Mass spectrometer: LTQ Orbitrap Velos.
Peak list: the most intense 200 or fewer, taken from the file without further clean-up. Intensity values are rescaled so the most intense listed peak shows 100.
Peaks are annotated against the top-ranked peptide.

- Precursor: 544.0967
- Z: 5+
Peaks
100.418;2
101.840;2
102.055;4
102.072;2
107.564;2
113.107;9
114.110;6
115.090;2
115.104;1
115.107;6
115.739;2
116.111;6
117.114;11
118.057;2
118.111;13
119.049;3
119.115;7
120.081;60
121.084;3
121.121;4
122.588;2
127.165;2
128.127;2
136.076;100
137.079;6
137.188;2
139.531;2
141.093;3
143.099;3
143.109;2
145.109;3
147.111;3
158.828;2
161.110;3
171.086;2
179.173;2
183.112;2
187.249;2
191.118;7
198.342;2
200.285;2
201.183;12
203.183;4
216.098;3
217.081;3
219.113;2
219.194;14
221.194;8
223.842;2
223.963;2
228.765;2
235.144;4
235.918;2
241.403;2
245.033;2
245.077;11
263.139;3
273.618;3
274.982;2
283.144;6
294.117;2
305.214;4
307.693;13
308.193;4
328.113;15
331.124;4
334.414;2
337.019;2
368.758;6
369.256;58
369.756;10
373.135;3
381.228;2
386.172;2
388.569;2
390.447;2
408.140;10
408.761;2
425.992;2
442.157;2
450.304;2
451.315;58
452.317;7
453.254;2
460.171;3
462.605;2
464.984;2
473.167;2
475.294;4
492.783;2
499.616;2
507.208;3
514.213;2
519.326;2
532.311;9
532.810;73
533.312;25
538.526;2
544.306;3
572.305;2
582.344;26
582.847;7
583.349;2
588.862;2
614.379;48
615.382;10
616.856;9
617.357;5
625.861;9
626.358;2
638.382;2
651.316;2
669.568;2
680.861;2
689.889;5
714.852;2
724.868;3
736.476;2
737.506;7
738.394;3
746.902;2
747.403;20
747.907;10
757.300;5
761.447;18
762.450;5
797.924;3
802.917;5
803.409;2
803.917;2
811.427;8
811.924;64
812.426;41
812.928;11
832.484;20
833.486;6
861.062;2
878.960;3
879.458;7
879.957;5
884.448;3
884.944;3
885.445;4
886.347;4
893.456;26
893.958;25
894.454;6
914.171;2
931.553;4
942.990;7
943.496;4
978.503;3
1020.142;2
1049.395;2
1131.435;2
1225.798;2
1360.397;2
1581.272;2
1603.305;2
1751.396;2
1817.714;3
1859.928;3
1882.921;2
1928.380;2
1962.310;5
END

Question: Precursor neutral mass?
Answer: 2715.447 Da, obtained as 5 × (m/z − 1.00728).

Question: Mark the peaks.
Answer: y1 +K[+304.2054] 451.315, y2 +Y 614.379, y2++ 307.693, y3 +F 761.447, y3++ 381.228, y4 +A 832.484, y5 +V 931.553, b1 +[+304.2054]-K[+304.2054] 737.506, b1++ 369.256, b3++ +PD 475.294, b4++ +D 532.810, b5++ +V 582.344, b6++ +S 625.861, b7++ +Q 689.889, b8++ +D 747.403, b9++ +E 811.924, b10++ +Y 893.456, b11++ +V 942.990, b12++ +A 978.503, y9-H2O++ 724.868, b6-H2O++ 616.856, b8-H2O++ 738.394, b9-H2O++ 802.917, b9-NH3++ 803.409, internal AF-CO 191.118, internal SQ 216.098, internal DE-CO 217.081, internal AF 219.113, internal YV-CO 235.144, internal DE 245.077, internal YV 263.139, internal PDD 328.113, internal SQD 331.124, internal QDE 373.135, internal DEY 408.140, internal SQDE 460.171, internal DEYV 507.208, internal PDDVS 514.213, E immonium 102.055, Y immonium 136.076, cleaved tag 305.214, tag reporter 113.107, tag reporter 114.110, tag reporter 115.104, tag reporter 115.107, tag reporter 116.111, tag reporter 117.114, tag reporter 118.111, tag reporter 119.115, tag reporter 121.121, Y immonium isotope 137.079, y2++ isotope 308.193, b1++ isotope 369.756, y1 isotope 452.317, b4++ isotope 533.312, b5++ isotope 582.847, b5++ 2nd isotope 583.349, y2 isotope 615.382, b6-H2O++ isotope 617.357, b6++ isotope 626.358, b8++ isotope 747.907, y3 isotope 762.450, b9-NH3++ isotope 803.917, b9++ isotope 812.426, b9++ 2nd isotope 812.928, y4 isotope 833.486, b10++ isotope 893.958, b10++ 2nd isotope 894.454, b11++ isotope 943.496

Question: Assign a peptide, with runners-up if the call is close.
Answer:
1. [+304.2054]-K[+304.2054]PDDVSQDEYVAFYK[+304.2054] (prob. 0.99)

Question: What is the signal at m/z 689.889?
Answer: Assignment for m/z 689.889: b7++, i.e. the first 7 residues (KPDDVSQ), charge 2+.

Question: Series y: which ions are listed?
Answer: y1, y2, y3, y4 and y5.

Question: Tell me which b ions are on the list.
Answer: b1, b3, b4, b5, b6, b7, b8, b9, b10, b11 and b12.

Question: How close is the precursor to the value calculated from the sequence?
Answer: Calculated m/z 544.0978 implies an error of -1.9 ppm.